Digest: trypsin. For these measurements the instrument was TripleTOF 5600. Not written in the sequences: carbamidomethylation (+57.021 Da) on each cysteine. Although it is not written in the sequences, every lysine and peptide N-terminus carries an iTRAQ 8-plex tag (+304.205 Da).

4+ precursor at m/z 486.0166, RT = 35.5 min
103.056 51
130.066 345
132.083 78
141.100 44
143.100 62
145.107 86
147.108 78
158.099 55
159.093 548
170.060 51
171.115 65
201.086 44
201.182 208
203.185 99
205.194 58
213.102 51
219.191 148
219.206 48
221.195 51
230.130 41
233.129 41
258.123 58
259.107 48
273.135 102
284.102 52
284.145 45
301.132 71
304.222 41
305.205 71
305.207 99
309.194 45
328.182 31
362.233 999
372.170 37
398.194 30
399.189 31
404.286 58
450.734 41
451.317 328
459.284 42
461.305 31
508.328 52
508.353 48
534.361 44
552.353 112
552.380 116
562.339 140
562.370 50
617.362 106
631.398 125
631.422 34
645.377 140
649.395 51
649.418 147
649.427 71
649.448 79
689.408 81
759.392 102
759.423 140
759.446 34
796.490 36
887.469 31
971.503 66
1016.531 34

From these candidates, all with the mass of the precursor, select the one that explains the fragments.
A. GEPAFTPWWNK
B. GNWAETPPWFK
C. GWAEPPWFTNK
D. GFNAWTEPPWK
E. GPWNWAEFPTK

The answer is GPWNWAEFPTK, option E.

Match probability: 99%
Annotated peaks:
159.093,Imm-W
201.086,int AE
230.130,int WA-CO
258.123,int WA
273.135,int WN-CO
301.132,int WN
362.233,b1+
372.170,int NWA
451.317,y1+
459.284,b2+
534.361,y2-H2O+
617.362,a3+
631.398,y3-H2O+
645.377,b3+
649.418,y3+
759.423,b4+
796.490,y4+
1016.531,b6+